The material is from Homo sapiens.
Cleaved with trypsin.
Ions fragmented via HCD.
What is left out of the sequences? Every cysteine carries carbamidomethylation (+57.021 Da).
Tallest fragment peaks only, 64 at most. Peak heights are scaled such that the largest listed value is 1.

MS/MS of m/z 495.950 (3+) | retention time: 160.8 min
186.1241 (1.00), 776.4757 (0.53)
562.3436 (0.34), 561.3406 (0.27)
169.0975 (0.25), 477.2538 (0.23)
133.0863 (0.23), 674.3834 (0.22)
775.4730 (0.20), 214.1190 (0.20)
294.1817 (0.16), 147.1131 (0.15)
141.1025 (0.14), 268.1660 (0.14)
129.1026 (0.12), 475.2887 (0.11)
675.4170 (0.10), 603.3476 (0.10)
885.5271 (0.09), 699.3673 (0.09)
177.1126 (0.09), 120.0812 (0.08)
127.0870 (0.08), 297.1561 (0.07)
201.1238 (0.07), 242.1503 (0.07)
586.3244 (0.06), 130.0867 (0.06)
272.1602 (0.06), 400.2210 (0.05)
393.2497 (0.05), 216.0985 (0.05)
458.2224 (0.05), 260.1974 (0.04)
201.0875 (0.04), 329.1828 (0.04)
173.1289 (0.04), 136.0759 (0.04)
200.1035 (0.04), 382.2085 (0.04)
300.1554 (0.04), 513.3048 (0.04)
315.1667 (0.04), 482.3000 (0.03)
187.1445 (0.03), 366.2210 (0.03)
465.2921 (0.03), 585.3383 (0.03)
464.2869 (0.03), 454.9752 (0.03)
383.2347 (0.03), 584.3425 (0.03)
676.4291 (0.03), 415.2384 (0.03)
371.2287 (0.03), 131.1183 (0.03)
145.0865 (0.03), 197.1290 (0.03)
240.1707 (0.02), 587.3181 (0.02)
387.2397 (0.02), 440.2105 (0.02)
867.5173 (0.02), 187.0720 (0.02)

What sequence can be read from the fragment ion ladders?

Taking the precursor at m/z 495.950 with its charge of 3+, we get a neutral mass of 1484.828 Da.

The y series is read from the C-terminus and starts from water plus a proton (19.018):
y1 147.1131: +128.0953 = K
y2 260.1974: +113.0843 = L/I
y4 475.2887: +215.0913 = possibly N + T, or Q + S (order not shown)
y5 603.3476: +128.0589 = Q
y6 674.3834: +71.0358 = A
Last y ion to whole peptide (MH+): 811.45 = residues left unassigned

b fragments, read from the N-terminus, starting with one proton (1.007):
b2 242.1503: +241.1430 = possibly L/I + Q (order not shown)
b3 329.1828: +87.0325 = S
b4 400.2210: +71.0382 = A
b5 513.3048: +113.0838 = L/I
b6 584.3425: +71.0377 = A
b7 699.3673: +115.0248 = D

Across the two ladders, b 699.3673 to the complement of y 674.3834: 113.09 = L/I

Result: {241.1430}SALADLAQ{215.0913}LK, incomplete where a mass is shown. L stands for leucine or isoleucine, which have the same mass.

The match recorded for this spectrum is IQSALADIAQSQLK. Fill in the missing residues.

241.1430: IQ, 241.143 by calculation
215.0913: SQ, 215.091 by calculation
The peptide's calculated mass is 1484.820 Da.

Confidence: high
Fragment annotation:
129.1026  y1-H2O
130.0867  y1-NH3
147.1131  y1
242.1503  b2
260.1974  y2
329.1828  b3
371.2287  y3-NH3
382.2085  b4-H2O
400.2210  b4
475.2887  y4
513.3048  b5
584.3425  b6
585.3383  y5-H2O
586.3244  y5-NH3
603.3476  y5
674.3834  y6
699.3673  b7